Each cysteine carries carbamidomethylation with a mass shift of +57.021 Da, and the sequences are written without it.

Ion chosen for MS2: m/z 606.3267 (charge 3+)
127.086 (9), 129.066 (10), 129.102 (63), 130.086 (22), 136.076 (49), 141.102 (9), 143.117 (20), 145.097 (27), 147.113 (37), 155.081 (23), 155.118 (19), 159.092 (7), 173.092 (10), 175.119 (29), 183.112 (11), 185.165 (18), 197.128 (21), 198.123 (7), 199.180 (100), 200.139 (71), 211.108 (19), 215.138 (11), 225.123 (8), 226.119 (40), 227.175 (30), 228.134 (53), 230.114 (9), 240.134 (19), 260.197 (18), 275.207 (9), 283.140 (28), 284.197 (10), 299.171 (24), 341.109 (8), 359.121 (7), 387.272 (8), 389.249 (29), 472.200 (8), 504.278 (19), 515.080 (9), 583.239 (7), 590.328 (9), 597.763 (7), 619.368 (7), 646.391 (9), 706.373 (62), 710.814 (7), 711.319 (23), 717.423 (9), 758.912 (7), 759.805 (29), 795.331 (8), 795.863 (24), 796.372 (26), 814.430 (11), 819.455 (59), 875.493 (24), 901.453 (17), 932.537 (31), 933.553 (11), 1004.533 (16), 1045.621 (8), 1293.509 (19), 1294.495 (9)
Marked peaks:
147.113 y1 +K
275.207 y2 +K
389.249 y3 +N
504.278 y4 +N(deam)
706.373 y6 +TT
819.455 y7 +L
932.537 y8 +I
1045.621 y9 +L
758.912 y13^2
173.092 b2 +AT
129.102 y1-H2O
130.086 y1-NH3
814.430 y14-NH3^2
155.081 b2-H2O
283.140 b3-H2O
145.097 a2
341.109 internal END-H2O
359.121 internal END
472.200 internal LEND
Peptide: ATQLENDLILTTN(deam)NKK (probable)
PTMs: deamidation on N13
Chemical formula: C77H133N21O29
Error: +0.3 ppm
Explained intensity: 34%
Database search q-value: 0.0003
Protein: Tropomyosin (TRIADDRAFT_60383, B3S827)
Position in protein: 148-163

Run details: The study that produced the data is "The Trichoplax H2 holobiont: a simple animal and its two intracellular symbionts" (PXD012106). Sample: Trichoplax sp. H2. FASP digestion of pooled Trichoplax (10 or 30 animals), 0.8-3 ug peptide, nanoLC 75 cm C18 column with 460 min gradient, Q Exactive Plus. Experimental condition: material: whole animals. The protease here was trypsin. The spectra were recorded with HCD fragmentation.